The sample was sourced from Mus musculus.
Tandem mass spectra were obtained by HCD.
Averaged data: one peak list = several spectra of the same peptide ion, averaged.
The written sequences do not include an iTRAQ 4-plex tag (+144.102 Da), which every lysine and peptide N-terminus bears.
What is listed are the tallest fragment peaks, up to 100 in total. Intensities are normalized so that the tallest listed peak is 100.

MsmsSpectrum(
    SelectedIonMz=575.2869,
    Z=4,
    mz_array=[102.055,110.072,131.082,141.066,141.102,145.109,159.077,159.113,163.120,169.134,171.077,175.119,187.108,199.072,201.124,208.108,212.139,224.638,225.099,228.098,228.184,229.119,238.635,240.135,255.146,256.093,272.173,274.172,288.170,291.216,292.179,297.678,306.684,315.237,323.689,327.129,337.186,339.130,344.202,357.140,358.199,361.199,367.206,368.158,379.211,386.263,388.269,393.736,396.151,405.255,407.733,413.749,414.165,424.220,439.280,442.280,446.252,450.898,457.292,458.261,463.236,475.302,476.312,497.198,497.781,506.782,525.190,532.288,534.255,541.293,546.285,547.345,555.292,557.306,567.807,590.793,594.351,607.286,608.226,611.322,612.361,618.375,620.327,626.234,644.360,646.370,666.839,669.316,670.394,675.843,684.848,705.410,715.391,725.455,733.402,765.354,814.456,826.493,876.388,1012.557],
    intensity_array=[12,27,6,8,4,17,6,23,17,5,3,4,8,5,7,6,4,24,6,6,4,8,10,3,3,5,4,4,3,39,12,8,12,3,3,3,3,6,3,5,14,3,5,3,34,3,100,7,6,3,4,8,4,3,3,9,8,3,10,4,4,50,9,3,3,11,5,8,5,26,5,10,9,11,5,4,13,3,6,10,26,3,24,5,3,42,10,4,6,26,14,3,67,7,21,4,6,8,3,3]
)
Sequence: FSPVASVESAS[Phospho]GETLHSPK (prob. 80%); or FSPVASVES[Phospho]ASGETLHSPK (prob. 20%)
Localization is not certain.
Protein: Alpha-2-HS-glycoprotein (Ahsg, P29699) | Position in protein: 304-322
Labelled peaks for the first candidate: Imm-E = 102.055, Imm-H = 110.072, int. AS-CO = 131.082, int. AS-H2O = 141.066, tag ion = 145.109, int. AS = 159.077, int. SV-CO = 159.113, int. SV = 187.108, int. VE-CO = 201.124, int. HS = 225.099, int. VE = 229.119, y1 = 291.216, b1 = 292.179, y4-H2O++ = 297.678, y4++ = 306.684, b2-H2O = 361.199, b2 = 379.211, y2 = 388.269, y6++ = 413.749, y3-H2O = 457.292, y3 = 475.302, y3 13C = 476.312, y8-H2O++ = 497.781, y8++ = 506.782, y9-H3PO4++ = 541.293, y4-H2O = 594.351, y4 = 612.361, a5 = 618.375, y11-H3PO4++ = 620.327, b5 = 646.370, y11++ = 669.316, y12-H3PO4++ = 684.848, a6 = 705.410, b6-H2O = 715.391, b6 = 733.402, b7-H2O = 814.456, y6 = 826.493, y8 = 1012.557